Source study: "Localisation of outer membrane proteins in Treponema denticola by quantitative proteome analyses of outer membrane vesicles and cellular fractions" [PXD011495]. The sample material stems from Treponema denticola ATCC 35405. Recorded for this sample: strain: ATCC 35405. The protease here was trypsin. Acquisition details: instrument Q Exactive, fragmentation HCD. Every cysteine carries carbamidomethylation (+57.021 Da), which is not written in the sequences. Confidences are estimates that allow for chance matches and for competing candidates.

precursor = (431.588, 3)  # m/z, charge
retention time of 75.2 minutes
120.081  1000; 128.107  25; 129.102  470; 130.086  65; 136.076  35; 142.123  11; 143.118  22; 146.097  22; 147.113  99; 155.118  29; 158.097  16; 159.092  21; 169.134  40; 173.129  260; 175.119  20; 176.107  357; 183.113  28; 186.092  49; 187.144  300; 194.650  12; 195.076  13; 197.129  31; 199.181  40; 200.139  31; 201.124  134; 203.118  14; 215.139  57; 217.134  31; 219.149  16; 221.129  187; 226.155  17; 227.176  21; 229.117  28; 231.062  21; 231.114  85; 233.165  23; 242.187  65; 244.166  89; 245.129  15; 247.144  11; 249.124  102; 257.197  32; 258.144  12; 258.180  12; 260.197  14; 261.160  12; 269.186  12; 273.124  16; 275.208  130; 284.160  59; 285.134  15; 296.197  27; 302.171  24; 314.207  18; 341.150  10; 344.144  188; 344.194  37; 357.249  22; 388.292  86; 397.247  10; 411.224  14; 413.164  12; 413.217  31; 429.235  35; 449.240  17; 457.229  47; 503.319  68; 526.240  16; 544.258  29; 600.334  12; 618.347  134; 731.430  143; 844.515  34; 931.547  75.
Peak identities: 147.11 y1; 275.21 y2; 388.29 y3; 194.65 y3^2; 503.32 y4; 618.35 y5; 731.43 y6; 844.52 y7; 931.55 y8; 249.12 b2; 449.24 b4; 129.10 y1-H2O; 130.09 y1-NH3; 257.20 y2-H2O; 258.18 y2-NH3; 600.33 y5-H2O; 231.11 b2-H2O; 344.19 b3-H2O; 221.13 a2; 173.13 int LS-CO; 183.11 int LS-H2O; 187.14 int TL-CO; 197.13 int TL-H2O; 199.18 int II-CO; 201.12 int LS; 215.14 int TL; 227.18 int II; 229.12 int ID; 231.06 int DD; 242.19 int LK; 284.16 int TLS-H2O; 296.20 int LSI-H2O; 302.17 int TLS; 314.21 int LSI; 344.14 int IDD; 429.24 int SIID; 457.23 int IIDD; 120.08 imm. F
Shortlist:
#1 FTLSIIDDLKK: 99%
Formula: C60H101N13O18 | Monoisotopic mass: 1291.7388 Da | Matched intensity: 79% | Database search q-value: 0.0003 | Protein match: Serine protease (TDE_1728, Q73LY4) | Precursor neutral mass: 1291.742 Da | Residues the ladder does not order: F1-T2